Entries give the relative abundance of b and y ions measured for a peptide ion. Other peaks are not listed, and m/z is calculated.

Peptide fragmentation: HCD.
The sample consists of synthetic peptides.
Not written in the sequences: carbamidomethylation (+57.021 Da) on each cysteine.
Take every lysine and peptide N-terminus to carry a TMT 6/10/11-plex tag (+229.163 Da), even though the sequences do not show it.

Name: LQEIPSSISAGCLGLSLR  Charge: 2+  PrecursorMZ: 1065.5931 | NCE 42
[175.1190, 240] [y1]
[288.2030, 50] [y2]
[343.2543, 460] [b1]
[375.2350, 40] [y3]
[471.3128, 579] [b2]
[488.3191, 30] [y4]
[545.3406, 70] [y5]
[600.3555, 999] [b3]
[617.3347, 20] [y12(2+)]
[658.4246, 40] [y6]
[713.4395, 270] [b4]
[875.4767, 50] [y8]
[897.5243, 20] [b6]
[946.5139, 50] [y9]
[984.5563, 40] [b7]
[1033.5459, 50] [y10]
[1097.6404, 10] [b8]
[1146.6300, 20] [y11]
[1184.6724, 20] [b9]
[1233.6620, 30] [y12]
[1320.6940, 30] [y13]
[1417.7468, 220] [y14]
[1530.8308, 30] [y15]

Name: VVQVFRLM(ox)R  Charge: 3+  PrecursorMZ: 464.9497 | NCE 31
[175.1190, 444] [y1]
[329.2386, 333] [b1]
[428.3070, 777] [b2]
[479.8054, 444] [b6(2+)]
[536.3475, 111] [b7(2+)]
[556.3656, 999] [b3]
[609.8652, 333] [b8(2+)]
[655.4340, 444] [b4]

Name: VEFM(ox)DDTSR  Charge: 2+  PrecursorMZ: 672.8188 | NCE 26
[175.1190, 180] [y1]
[262.1510, 40] [y2]
[329.2386, 220] [b1]
[363.1987, 999] [y3]
[458.2812, 200] [b2]
[478.2256, 599] [y4]
[593.2526, 40] [y5]
[605.3496, 70] [b3]
[740.2880, 30] [y6]
[752.3850, 50] [b4]
[867.4120, 360] [b5]
[887.3564, 100] [y7]
[982.4389, 509] [b6]
[1016.3989, 170] [y8]
[1083.4866, 70] [b7]
[1170.5187, 80] [b8]

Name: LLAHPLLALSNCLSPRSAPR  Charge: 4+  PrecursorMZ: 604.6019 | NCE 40
[175.1190, 250] [y1]
[272.1717, 40] [y2]
[332.7208, 270] [b4(2+)]
[342.2010, 20] [y6(2+)]
[343.2088, 30] [y3]
[343.2543, 290] [b1]
[381.2472, 40] [b5(2+)]
[385.7170, 20] [y7(2+)]
[430.2408, 50] [y4]
[437.7892, 80] [b6(2+)]
[442.2591, 20] [y8(2+)]
[456.3383, 490] [b2]
[494.3313, 40] [b7(2+)]
[522.2744, 30] [y9(2+)]
[527.3754, 999] [b3]
[529.8498, 30] [b8(2+)]
[579.2958, 40] [y10(2+)]
[586.3420, 10] [y5]
[622.8118, 150] [y11(2+)]
[664.4344, 310] [b4]
[679.3539, 150] [y12(2+)]
[683.3947, 20] [y6]
[714.8724, 340] [y13(2+)]
[770.4268, 30] [y7]
[771.4145, 360] [y14(2+)]
[827.9565, 160] [y15(2+)]
[876.4829, 110] [y16(2+)]
[883.5108, 20] [y8]
[915.5291, 20] [b15(2+)]
[1157.5844, 20] [y10]
[1244.6165, 20] [y11]

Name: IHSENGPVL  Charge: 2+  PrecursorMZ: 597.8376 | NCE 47
[132.1019, 30] [y1]
[231.1703, 80] [y2]
[328.2231, 40] [y3]
[343.2543, 999] [b1]
[348.6975, 160] [b4(2+)]
[405.7190, 140] [b5(2+)]
[434.2297, 260] [b6(2+)]
[480.3132, 829] [b2]
[482.7561, 30] [b7(2+)]
[567.3452, 210] [b3]
[696.3878, 160] [b4]
[810.4307, 170] [b5]
[867.4522, 120] [b6]

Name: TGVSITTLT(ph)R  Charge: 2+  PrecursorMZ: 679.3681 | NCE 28
[175.1190, 999] [y1]
[331.2179, 200] [b1]
[388.2393, 70] [b2]
[487.3078, 250] [b3]
[570.2647, 60] [y4]
[574.3398, 170] [b4]
[687.4238, 220] [b5]
[788.4716, 180] [b6]
[889.5192, 210] [b7]
[1002.6033, 170] [b8]